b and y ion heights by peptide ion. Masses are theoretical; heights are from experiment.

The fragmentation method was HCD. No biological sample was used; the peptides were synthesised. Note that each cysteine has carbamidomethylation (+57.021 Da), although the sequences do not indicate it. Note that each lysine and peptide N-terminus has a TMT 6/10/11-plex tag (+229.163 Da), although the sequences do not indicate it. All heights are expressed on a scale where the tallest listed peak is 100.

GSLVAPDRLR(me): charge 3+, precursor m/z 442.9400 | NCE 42
pic 189.135 / 38 y1
pic 229.664 / 25 y3++
pic 287.192 / 8 b1
pic 302.219 / 10 y2
pic 335.703 / 10 y5++
pic 371.222 / 6 y6++
pic 374.224 / 70 b2
pic 420.756 / 3 y7++
pic 458.320 / 9 y3
pic 477.298 / 3 y8++
pic 487.308 / 100 b3
pic 513.301 / 3 b8++
pic 520.814 / 2 y9++
pic 586.376 / 29 b4
pic 657.413 / 6 b5
pic 670.399 / 9 y5
pic 741.437 / 3 y6
pic 869.493 / 1 b7

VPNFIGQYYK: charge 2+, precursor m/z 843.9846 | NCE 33
pic 329.239 / 100 b1
pic 376.276 / 16 y1
pic 426.291 / 1 b2
pic 539.339 / 14 y2
pic 540.334 / 6 b3
pic 679.869 / 14 y9++
pic 687.403 / 8 b4
pic 702.402 / 13 y3
pic 800.487 / 7 b5
pic 830.461 / 5 y4
pic 857.508 / 2 b6
pic 887.482 / 27 y5
pic 985.567 / 3 b7
pic 1000.567 / 6 y6
pic 1147.635 / 4 y7
pic 1148.630 / 3 b8
pic 1261.678 / 2 y8
pic 1311.693 / 1 b9
pic 1358.731 / 31 y9

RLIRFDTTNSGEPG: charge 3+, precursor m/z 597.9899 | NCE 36
pic 173.092 / 100 y2
pic 384.774 / 1 b4++
pic 386.271 / 2 b1
pic 458.308 / 2 b5++
pic 515.822 / 22 b6++
pic 616.869 / 2 b8++
pic 673.891 / 7 b9++
pic 717.407 / 3 b10++
pic 745.917 / 22 b11++
pic 810.439 / 56 b12++